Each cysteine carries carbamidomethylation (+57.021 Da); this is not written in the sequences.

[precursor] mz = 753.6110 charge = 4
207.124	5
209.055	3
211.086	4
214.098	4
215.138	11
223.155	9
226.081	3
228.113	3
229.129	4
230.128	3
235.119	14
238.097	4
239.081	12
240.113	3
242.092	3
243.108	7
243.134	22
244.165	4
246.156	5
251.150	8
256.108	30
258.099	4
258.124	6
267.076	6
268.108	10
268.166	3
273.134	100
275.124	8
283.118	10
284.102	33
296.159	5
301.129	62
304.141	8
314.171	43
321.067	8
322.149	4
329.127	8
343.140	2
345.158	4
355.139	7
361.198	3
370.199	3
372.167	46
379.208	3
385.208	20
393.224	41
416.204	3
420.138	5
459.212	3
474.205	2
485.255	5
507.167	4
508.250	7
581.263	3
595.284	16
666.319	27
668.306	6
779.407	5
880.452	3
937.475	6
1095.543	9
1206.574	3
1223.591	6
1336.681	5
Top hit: NWAIEAICCVAPHHIQGTGTISSDFAR
Estimated probability: 90%
PTMs: only the fixed ones
Precursor mass error: -1.0 ppm
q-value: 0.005
Order not shown by the fragments: N1-W2, E5-S22, A26-R27
Fragment annotation: 207.124: internal PH-CO | 215.138: internal TI | 223.155: internal HI-CO | 229.129: y2-NH3 | 230.128: internal WA-CO | 235.119: internal PH | 243.134: internal IE | 246.156: y2 | 251.150: internal HI | 258.124: internal WA | 268.166: internal VAP | 273.134: a2 | 275.124: internal HH | 283.118: b2-H2O | 284.102: b2-NH3 | 296.159: internal AIE-H2O | 301.129: b2 | 314.171: internal AIE | 321.067: internal CC | 345.158: internal AIC | 355.139: b3-NH3 | 372.167: b3 | 379.208: internal HIQ | 385.208: internal AIEA | 393.224: y3 | 420.138: internal CCV | 474.205: internal EAIC | 485.255: b4 | 508.250: y4 | 595.284: y5 | 668.306: b6-NH3

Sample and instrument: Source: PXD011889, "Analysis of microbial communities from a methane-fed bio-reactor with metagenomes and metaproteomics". Microbial communities from a methane-fed bioreactor using selenate as the electron acceptor were studied to link community members to methane oxidation and selenate reduction. Metagenomes from biological replicates served as the protein database for metaproteomic detection of expressed proteins. Sample conditions: organism: bioreactor microbial community (Methylocystis, Pseudoxanthomonas, Meiothermus); treatment: methane with selenate as electron acceptor. Digest: trypsin. Mass spectrometer: Q Exactive Plus. Fragmentation method: HCD.